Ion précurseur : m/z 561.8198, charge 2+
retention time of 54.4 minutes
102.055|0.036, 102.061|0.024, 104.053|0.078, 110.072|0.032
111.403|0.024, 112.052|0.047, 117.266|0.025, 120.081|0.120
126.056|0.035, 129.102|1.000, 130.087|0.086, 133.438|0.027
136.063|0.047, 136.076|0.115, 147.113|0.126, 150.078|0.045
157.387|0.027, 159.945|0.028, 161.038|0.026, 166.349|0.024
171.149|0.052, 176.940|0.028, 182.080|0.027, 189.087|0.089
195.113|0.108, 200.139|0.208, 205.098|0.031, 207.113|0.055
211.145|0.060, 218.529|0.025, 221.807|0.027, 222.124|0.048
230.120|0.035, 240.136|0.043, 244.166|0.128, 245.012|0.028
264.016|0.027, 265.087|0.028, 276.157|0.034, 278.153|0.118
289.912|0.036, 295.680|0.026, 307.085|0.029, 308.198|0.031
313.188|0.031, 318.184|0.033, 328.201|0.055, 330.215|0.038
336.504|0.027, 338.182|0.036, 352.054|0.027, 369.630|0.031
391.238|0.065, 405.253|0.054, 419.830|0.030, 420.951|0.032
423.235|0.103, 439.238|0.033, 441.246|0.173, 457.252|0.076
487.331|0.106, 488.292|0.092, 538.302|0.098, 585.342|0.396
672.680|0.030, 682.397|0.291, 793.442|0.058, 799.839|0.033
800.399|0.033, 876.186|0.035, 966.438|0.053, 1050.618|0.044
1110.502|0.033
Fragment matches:
104.053  imm. M
129.102  y1-H2O
130.087  y1-NH3
147.113  y1
278.153  y2
308.198  PPL internal
313.188  b3
318.184  b6++
328.201  AKQ internal
391.238  y3
405.253  PPPL internal
423.235  b4-H2O
439.238  PPLM internal
441.246  b4
488.292  y4
538.302  b5
585.342  y5
682.397  y6
793.442  y7-NH3
Assignment: [Acetyl]-AAKQPPPLMK
P(correct): 0.99
Alternative assignments: none in contention
Precursor mass error: -1.5 ppm
Intensity explained: 54%
Backbone bonds with an ion: 7 of 9
From protein: Tumor protein p53-inducible protein 11 (TP53I11, O14683)
Position in protein: 2-11
Organism: Homo sapiens
Measured neutral mass: 1121.625 Da
Order not shown by the fragments: A1-K3

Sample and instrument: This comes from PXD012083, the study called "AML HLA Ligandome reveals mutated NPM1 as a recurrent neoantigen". Organism: Homo sapiens. The sample: material: peripheral blood mononuclear cells; clinical group: acute myeloid leukemia; extract: HLA-bound peptides (immunoprecipitation). There was no protease digestion in this experiment. Ion dissociation was performed by HCD.